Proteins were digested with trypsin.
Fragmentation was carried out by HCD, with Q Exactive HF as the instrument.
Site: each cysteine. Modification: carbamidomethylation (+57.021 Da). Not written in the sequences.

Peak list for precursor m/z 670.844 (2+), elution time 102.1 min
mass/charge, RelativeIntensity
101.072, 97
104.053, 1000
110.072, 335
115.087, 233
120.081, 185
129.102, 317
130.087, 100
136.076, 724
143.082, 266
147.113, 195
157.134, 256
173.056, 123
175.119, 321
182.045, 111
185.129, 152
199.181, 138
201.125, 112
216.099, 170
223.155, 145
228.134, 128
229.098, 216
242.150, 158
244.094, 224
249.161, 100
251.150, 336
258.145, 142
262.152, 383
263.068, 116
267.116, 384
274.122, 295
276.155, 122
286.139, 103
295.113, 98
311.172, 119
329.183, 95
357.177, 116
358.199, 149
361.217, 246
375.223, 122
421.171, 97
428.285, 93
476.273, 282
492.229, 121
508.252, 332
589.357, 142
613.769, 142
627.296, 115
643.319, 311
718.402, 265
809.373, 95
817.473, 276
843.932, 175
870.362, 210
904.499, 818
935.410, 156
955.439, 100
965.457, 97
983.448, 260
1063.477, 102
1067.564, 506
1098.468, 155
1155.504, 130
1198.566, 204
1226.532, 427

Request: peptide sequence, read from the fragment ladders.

Charge 2+ and m/z 670.844 put the neutral mass of the precursor at 1339.673 Da.

For the y series, read from the C-terminus and start from water plus a proton (19.018):
y1 147.113: +128.095 = K
y2 276.155: +129.042 = E
y3 375.223: +99.068 = V
y4 476.273: +101.050 = T
y5 589.357: +113.084 = L/I
y6 718.402: +129.045 = E
y7 817.473: +99.071 = V
y8 904.499: +87.026 = S
y9 1067.564: +163.065 = Y
Final y -> MH+: 273.12 = a gap, perhaps C(+57.02) + L/I, or S + W

Start at 1.007 (a proton) and follow the b series from the N-terminus:
b2 143.082: +142.075 = tentatively A + A
b3 274.122: +131.040 = M

That gives (142.075 Da)MYSVELTVEK; these steps do not settle the rest. Mass does not tell L from I, so L stands for either.

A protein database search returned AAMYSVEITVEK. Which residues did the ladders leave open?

Gap 142.075 -> AA (142.074)
Its calculated mass is 1339.669 Da, and the precursor gives 1339.673.

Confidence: confident, 99%
Annotation:
147.113  y1
276.155  y2
375.223  y3
476.273  y4
589.357  y5
718.402  y6
817.473  y7
904.499  y8
1067.564  y9
143.082  b2
274.122  b3
129.102  y1-H2O
130.087  y1-NH3
258.145  y2-H2O
358.199  y3-NH3
115.087  a2
104.053  imm(M)
136.076  imm(Y)